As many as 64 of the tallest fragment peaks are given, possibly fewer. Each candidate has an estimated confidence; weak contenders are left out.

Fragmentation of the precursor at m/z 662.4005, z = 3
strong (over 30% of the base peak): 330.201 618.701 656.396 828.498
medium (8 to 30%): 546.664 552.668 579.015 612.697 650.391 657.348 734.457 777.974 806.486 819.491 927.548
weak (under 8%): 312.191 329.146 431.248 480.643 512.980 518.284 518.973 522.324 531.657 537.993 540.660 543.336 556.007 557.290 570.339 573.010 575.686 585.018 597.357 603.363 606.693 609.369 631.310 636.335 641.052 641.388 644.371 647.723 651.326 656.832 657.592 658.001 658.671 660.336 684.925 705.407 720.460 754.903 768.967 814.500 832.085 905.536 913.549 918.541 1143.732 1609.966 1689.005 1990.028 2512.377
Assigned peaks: 330.201 = y3, 431.248 = y4, 518.284 = y5, 1143.732 = b9, 684.925 = b11++, 734.457 = b12++, 777.974 = b13++, 828.498 = b14++, 927.548 = b16++, 312.191 = y3-H2O, 768.967 = b13-H2O++, 819.491 = b14-H2O++, 918.541 = b16-H2O++, 656.396 = precursor-H2O+++
Proposed sequence: ILVRYTKRLPQVSTPTL (very likely, 90%)
Molecular formula: C91H157N25O24
Theoretical neutral mass: 1984.1833 Da
Precursor mass error: -1.8 ppm
Explained intensity: 55%
Source protein: Albumin (Cadr_000001877, A0A5N4EFP0)

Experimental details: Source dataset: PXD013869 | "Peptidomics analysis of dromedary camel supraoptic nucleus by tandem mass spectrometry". Source organism: Camelus dromedarius. The sample: run type: fraction series; material: supraoptic nucleus; setting: winter; extract: aqueous 2,5-dihydroxybenzoic acid extract, C18 HPLC fraction. The workflow contained no protease digestion step. Mass spectrometer: impact HD.